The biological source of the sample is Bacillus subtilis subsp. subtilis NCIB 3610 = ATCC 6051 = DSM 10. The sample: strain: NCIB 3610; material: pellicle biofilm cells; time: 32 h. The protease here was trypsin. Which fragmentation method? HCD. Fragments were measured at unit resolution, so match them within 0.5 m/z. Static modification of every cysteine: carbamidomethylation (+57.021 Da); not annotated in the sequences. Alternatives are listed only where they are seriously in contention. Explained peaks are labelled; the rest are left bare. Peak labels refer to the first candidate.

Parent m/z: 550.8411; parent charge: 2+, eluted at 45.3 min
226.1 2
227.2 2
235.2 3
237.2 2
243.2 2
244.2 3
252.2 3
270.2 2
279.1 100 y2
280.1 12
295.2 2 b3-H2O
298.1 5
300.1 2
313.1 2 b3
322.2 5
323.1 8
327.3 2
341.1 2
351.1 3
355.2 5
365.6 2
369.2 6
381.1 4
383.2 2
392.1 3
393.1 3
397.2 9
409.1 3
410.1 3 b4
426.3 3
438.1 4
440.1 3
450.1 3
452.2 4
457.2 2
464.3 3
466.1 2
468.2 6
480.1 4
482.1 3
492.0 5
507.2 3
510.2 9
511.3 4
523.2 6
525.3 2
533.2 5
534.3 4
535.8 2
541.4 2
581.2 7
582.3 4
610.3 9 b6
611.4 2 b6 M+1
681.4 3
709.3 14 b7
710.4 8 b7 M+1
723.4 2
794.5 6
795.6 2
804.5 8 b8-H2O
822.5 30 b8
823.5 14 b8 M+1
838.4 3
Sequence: KIAPTVVIPY [0.98]
Modified residues: none; Calculated mass: 1099.6641 Da; Error: +3.2 ppm; Intensity explained: 49%; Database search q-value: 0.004; From protein: Iron(3+)-hydroxamate-binding protein YxeB (yxeB, P54941); Position in protein: 128-137; Species: Bacillus subtilis